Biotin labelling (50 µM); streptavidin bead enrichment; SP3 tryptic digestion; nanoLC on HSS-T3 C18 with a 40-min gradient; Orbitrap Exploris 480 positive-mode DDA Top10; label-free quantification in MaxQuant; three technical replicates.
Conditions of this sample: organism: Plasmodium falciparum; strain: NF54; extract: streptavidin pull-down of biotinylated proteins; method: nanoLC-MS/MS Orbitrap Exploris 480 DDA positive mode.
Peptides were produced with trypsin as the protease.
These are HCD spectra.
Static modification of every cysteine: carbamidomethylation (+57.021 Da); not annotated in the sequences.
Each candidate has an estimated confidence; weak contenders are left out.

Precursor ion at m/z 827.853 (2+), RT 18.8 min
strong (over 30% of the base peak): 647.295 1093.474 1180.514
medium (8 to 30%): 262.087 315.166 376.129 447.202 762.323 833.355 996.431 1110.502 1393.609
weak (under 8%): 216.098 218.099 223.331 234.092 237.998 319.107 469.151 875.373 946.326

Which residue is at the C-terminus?
Arginine (R).

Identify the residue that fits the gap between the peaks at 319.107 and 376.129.
A residue mass of 57.021, that of glycine (G), matches the observed gap of 57.022.

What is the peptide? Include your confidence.
CTGGVSPYADPNTCR [99%]

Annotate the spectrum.
647.295,y5
762.323,y6
833.355,y7
996.431,y8
1093.474,y9
1180.514,y10
1393.609,y13
262.087,b2
319.107,b3
376.129,b4
875.373,b9-H2O
234.092,a2
216.098,int(NT)
315.166,int(TGGV)

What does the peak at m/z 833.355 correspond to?
Peak m/z 833.355 -> y7: the last 7 residues (ADPNTCR), charge 1+.

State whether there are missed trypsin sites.
No site was missed.

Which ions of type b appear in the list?
b2, b3 and b4.

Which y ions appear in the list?
y5, y6, y7, y8, y9, y10 and y13.